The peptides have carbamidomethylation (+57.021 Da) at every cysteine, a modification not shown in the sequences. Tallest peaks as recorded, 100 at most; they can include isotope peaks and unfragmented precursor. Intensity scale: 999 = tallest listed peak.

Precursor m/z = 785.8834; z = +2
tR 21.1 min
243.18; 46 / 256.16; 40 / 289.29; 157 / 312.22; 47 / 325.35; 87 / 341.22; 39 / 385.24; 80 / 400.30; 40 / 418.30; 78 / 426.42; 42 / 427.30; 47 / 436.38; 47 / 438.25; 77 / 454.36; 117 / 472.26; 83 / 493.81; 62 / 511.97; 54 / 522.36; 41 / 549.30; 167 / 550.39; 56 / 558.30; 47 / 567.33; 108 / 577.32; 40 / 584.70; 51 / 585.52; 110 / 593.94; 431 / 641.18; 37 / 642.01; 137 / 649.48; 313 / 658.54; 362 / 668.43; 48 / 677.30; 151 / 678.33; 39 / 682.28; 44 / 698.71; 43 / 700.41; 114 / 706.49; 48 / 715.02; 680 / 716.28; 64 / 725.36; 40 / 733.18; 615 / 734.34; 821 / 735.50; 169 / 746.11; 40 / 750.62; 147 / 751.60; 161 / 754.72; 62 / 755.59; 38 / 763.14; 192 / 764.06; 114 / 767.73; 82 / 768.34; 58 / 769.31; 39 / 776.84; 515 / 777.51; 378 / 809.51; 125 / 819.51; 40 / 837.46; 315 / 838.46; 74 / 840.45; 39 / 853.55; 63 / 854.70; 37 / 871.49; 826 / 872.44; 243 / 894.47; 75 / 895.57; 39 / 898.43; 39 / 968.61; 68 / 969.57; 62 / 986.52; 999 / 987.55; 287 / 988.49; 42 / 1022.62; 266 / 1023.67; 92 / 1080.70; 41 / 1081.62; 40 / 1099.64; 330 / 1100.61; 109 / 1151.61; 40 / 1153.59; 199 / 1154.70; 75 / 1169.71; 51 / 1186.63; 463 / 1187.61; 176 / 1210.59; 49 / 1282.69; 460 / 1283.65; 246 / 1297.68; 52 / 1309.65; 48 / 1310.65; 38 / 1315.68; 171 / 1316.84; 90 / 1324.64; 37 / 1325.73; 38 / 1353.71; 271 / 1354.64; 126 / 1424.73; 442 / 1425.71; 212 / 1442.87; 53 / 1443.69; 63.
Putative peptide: AAIESIDHGQMEAAK, confident, 99%
Formula: C65H107N19O24S; Calculated monoisotopic mass: 1569.7457 Da; Precursor mass error: +4.2 ppm; Matched intensity: 77%; Cleavages seen: 14 of 14; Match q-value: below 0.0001
Matched peaks:
b_3+: 256.16
y_3+: 289.29
b_4+: 385.24
y_4-H2O+: 400.30
y_4+: 418.30
y_8++: 436.38
b_5-H2O+: 454.36
b_5+: 472.26
y_9++: 493.81
y_5+: 549.30
b_6-H2O+: 567.33
b_6+: 585.52
y_11++: 593.94
b_12++: 642.01
y_12-H2O++: 649.48
y_12++: 658.54
y_6+ or b_13++: 677.30
b_7+: 700.41
y_13++: 715.02
y_7+: 734.34
y_7+ isotope: 735.50
y_14++: 750.62
precursor-H2O++: 776.84
a_8+: 809.51
b_8-H2O+: 819.51
b_8+: 837.46
b_8+ isotope: 838.46
y_8-H2O+: 853.55
y_8-H2O+ isotope: 854.70
y_8+: 871.49
y_8+ isotope: 872.44
b_9+: 894.47
b_9+ isotope: 895.57
y_9+: 986.52
y_9+ isotope: 987.55
b_10+: 1022.62
b_10+ isotope: 1023.67
y_10+: 1099.64
y_10+ isotope: 1100.61
b_11+: 1153.59
b_11+ isotope: 1154.70
y_11+: 1186.63
y_11+ isotope: 1187.61
b_12+: 1282.69
b_12+ isotope: 1283.65
y_12-H2O+: 1297.68
y_12+: 1315.68
y_12+ isotope: 1316.84
a_13+: 1325.73
b_13+: 1353.71
b_13+ isotope: 1354.64
b_14+: 1424.73
b_14+ isotope: 1425.71

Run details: This sample is of Eubacterium limosum origin. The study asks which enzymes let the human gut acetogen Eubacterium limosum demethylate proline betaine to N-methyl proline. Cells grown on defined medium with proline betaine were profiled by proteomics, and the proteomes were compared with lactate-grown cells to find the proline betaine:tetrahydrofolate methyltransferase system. Sample details: strain: ATCC 8486; material: cells; medium: defined medium with 50 mM proline betaine; treatment: growth substrate proline betaine. Protease: trypsin. Spectrometer: Orbitrap Fusion. Fragment m/z values are accurate only to about 0.5.